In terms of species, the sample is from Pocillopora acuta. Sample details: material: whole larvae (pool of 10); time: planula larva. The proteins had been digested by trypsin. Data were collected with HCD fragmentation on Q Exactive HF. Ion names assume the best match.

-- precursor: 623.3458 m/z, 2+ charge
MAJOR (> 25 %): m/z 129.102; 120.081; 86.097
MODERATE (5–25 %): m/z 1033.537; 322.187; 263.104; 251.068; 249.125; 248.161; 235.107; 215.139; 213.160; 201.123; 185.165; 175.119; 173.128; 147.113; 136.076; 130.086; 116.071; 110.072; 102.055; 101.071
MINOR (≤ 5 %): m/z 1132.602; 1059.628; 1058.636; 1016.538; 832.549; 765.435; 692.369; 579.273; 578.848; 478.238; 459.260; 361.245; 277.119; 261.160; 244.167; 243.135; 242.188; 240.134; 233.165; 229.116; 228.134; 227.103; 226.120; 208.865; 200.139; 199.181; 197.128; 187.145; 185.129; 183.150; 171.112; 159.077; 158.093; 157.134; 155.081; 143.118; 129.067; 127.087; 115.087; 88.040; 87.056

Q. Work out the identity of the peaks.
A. 147.11: y1+, 478.24: y4+, 579.27: y5+, 692.37: y6+, 1033.54: y10+, 1132.60: y11+, 213.16: b2+, 129.10: y1-H2O+, 130.09: y1-NH3+, 185.17: a2+, 242.19: a3+, 86.10: immonium L/I, 87.06: immonium N, 102.06: immonium E

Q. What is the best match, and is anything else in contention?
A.
  IVGGNLITAMEK, firm

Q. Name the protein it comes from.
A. Dipeptidase (pdam_00016719, A0A3M6TMJ7, Pocillopora damicornis), residues 363 to 374; the same sequence is also encoded elsewhere (other genes: 1).

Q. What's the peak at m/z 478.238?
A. The ion observed at m/z 478.238 is y4+. It represents the last 4 residues (AMEK), charge 1+.

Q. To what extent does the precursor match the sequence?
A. Taking 623.3472 as the calculated m/z, the error equals -2.3 ppm.

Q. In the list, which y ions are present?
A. y1, y4, y5, y6, y10 and y11.